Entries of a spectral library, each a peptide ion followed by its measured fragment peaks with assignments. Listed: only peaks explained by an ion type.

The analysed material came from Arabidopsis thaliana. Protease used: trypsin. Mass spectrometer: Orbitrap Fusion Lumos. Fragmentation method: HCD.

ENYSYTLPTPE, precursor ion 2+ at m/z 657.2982
picco 245.114: 1000 <y2>
picco 136.076: 84 <imm(Y)>
picco 244.093: 81 <b2>
picco 425.207: 73 <y4-H2O>
picco 226.083: 47 <b2-H2O>
picco 443.215: 43 <y4>
picco 171.113: 34 <internal PT-CO>
picco 199.110: 34 <internal PT>
picco 556.301: 33 <y5>
picco 407.158: 29 <b3>
picco 251.103: 26 <internal YS>
picco 181.098: 25 <internal PT-H2O>
picco 346.163: 23 <y3>
Probability: 99%

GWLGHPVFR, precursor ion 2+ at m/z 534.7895
picco 518.308: 1000 <y4>
picco 712.386: 792 <y6>
picco 244.108: 648 <b2>
picco 825.469: 443 <y7>
picco 216.113: 319 <a2>
picco 175.118: 223 <y1>
picco 655.365: 219 <y5>
picco 110.071: 149 <imm(H)>
picco 120.081: 124 <imm(F)>
picco 523.277: 116 <a5>
picco 308.171: 100 <internal LGH>
picco 328.187: 99 <y5²⁺>
picco 195.087: 97 <internal GH>
picco 413.241: 92 <y7²⁺>
picco 501.283: 81 <y4-NH3>
picco 197.128: 74 <internal PV>
picco 551.272: 72 <b5>
picco 356.698: 69 <y6²⁺>
picco 357.193: 64 <b3>
picco 167.092: 58 <internal GH-CO>
picco 159.092: 54 <imm(W)>
picco 695.355: 51 <y6-NH3>
picco 305.159: 43 <y2-NH3>
picco 300.171: 38 <internal WL>
picco 322.187: 36 <y2>
picco 272.174: 35 <internal WL-CO>
Probability: 99%

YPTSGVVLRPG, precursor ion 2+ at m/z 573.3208
picco 784.466: 1000 <y8>
picco 136.075: 934 <imm(Y)>
picco 885.512: 826 <y9>
picco 697.433: 476 <y7>
picco 173.092: 467 <y2>
picco 491.785: 272 <y10²⁺>
picco 233.128: 265 <a2>
picco 541.343: 264 <y5>
picco 261.123: 241 <b2>
picco 199.107: 239 <internal PT>
picco 982.564: 224 <y10>
picco 171.113: 135 <internal PT-CO>
picco 181.095: 129 <internal PT-H2O>
picco 344.164: 111 <b3-H2O>
Probability: 99%

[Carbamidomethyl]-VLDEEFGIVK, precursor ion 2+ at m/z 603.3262
picco 129.102: 1000 <a1>
picco 242.185: 523 <a2>
picco 936.468: 394 <y8>
picco 120.080: 330 <imm(F)>
picco 1049.551: 181 <y9>
picco 147.112: 91 <y1>
picco 246.180: 86 <y2>
picco 416.286: 83 <y4>
picco 563.357: 80 <y5>
picco 821.435: 78 <y7>
picco 374.119: 51 <internal DEE>
picco 270.180: 43 <b2>
picco 692.408: 40 <y6>
picco 918.463: 31 <y8-H2O>
picco 790.362: 30 <b6>
picco 385.210: 30 <b3>
picco 643.293: 30 <b5>
Probability: 85%